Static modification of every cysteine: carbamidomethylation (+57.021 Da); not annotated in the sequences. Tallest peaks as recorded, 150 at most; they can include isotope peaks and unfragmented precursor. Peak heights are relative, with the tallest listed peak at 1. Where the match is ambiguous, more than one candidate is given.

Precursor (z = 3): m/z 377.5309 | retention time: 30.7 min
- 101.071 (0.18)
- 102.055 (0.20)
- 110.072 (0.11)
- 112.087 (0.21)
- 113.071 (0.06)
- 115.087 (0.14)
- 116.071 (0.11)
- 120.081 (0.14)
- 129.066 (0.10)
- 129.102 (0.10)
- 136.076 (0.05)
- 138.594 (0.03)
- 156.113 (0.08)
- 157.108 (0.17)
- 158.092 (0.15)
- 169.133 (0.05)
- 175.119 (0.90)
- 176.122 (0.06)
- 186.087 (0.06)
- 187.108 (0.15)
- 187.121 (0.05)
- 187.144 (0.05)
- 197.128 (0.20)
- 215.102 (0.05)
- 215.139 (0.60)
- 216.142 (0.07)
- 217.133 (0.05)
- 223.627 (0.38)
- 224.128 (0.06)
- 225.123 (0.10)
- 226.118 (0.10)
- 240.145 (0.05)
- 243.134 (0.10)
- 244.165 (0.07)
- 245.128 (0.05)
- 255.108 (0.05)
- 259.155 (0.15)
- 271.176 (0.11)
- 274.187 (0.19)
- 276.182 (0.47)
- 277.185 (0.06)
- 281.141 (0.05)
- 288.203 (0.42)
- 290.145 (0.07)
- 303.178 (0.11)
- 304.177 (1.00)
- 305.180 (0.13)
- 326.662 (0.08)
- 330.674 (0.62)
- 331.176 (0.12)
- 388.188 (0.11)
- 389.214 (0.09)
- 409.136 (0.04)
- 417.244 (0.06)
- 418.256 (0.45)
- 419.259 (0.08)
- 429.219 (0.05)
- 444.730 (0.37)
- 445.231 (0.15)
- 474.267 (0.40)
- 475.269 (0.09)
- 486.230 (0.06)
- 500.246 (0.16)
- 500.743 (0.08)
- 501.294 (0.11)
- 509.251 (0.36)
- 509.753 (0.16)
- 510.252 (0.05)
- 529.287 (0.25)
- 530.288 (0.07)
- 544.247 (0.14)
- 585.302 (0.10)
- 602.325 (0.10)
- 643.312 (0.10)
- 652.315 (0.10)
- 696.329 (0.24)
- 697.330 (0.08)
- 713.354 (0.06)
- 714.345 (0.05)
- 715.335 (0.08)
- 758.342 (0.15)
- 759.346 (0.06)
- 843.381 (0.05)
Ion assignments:
m/z 102.055: imm E
m/z 112.087: imm R-NH3
m/z 157.108: y1-H2O
m/z 158.092: y1-NH3
m/z 175.119: y1
m/z 176.122: y1 13C
m/z 215.139: a2
m/z 216.142: a2 13C
m/z 223.627: y3++
m/z 224.128: y3++ 13C
m/z 225.123: b2-H2O
m/z 243.134: b2
m/z 281.141: y4++
m/z 290.145: y2
m/z 330.674: y5++
m/z 331.176: y5++ 13C
m/z 388.188: y6++
m/z 429.219: y3-NH3
m/z 444.730: y7++
m/z 445.231: y7++ 13C
m/z 486.230: int(DVDR)
m/z 500.246: y8-H2O++
m/z 500.743: y8-H2O++ 13C
m/z 509.251: y8++
m/z 509.753: y8++ 13C
m/z 510.252: y8++ 13C2
m/z 544.247: y4-NH3
m/z 643.312: y5-NH3
m/z 758.342: y6-NH3
m/z 759.346: y6-NH3 13C
Candidate sequences: {"IEIDVDRDR": "99%"}
Mass error: -1.7 ppm
Intensity explained: 44%
Bonds covered: 8 of 8
Observed mass: 1129.571 Da
Termini: one end was not made by the enzyme
Order not shown by the fragments: none

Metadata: In terms of species, the sample is from Synechococcus elongatus PCC 7942 = FACHB-805. Isolated thylakoid membranes digested in-solution with trypsin (Rapigest, ammonium bicarbonate), C18 StageTip desalting; nanoLC-MS/MS on a Q Exactive in data-dependent top-10 mode; label-free quantification in Progenesis QI. Recorded for this sample: strain: PCC 7942; material: isolated thylakoid membranes; genotype: wild type; medium: BG11; treatment: growth light (40 µmol photons m-2 s-1); time: 14 days. Digestion enzyme: trypsin. What were the spectra measured on? Q Exactive.